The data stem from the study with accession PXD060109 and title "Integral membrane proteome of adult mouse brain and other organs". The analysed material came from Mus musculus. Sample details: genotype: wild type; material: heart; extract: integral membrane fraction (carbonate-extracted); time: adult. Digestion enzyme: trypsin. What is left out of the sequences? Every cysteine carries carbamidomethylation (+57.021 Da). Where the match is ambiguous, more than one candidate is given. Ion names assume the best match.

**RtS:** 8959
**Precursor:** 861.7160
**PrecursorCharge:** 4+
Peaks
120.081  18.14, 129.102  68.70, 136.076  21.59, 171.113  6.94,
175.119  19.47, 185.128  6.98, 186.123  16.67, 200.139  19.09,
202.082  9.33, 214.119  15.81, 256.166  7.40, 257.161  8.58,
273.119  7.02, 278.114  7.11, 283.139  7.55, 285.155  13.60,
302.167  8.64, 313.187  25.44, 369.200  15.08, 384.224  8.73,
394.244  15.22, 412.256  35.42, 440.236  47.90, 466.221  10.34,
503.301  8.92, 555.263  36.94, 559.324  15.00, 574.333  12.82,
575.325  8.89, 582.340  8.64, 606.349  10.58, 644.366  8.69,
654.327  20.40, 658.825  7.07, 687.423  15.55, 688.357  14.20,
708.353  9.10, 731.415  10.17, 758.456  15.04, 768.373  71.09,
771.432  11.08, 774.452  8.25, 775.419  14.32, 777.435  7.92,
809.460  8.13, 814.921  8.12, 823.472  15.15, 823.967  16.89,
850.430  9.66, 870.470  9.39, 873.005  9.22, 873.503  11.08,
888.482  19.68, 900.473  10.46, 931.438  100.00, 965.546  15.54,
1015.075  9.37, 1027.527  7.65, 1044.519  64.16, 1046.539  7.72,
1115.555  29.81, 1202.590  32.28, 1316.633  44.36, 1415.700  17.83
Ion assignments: 931.438 y8 | 768.373 y7 | 1044.519 y9 | 440.236 y4 | 1316.633 y12 | 555.263 y5 | 412.256 b4 | 1202.590 y11 | 1115.555 y10 | 313.187 b3 | 136.076 Imm-Y | 654.327 y6 | 888.482 b8 | 175.119 y1 | 200.139 internal AK | 120.081 Imm-F | 1415.700 y13 | 823.967 b16^2 iso1 | 186.123 internal GK | 214.119 internal VN | 965.546 b20^2 | 394.244 b4-18 | 823.472 b16^2 | 369.200 y3 | 559.324 b5 | 688.357 b6 | 285.155 internal VAGG | 873.503 b17^2 iso1 | 466.221 y8^2 | 731.415 b14^2 | 850.430 y17^2 | 870.470 b8-18 | 1015.075 b21^2 | 202.082 internal NS | 873.005 b17^2 | 708.353 y13^2 | 582.340 b17^3 | 814.921 y16^2 | 256.166 internal ALA | 278.114 internal YN | 658.825 y12^2 | 273.119 internal NSA | 185.128 internal LA | 171.113 internal IG
Sequence: [Acetyl]-AAKVFESIGKFGLALAVAGGVVNSALYNVDAGHR (very strong, 99%)
Calculated mass: 3442.8361 Da
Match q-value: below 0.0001
Precursor neutral mass: 3442.835 Da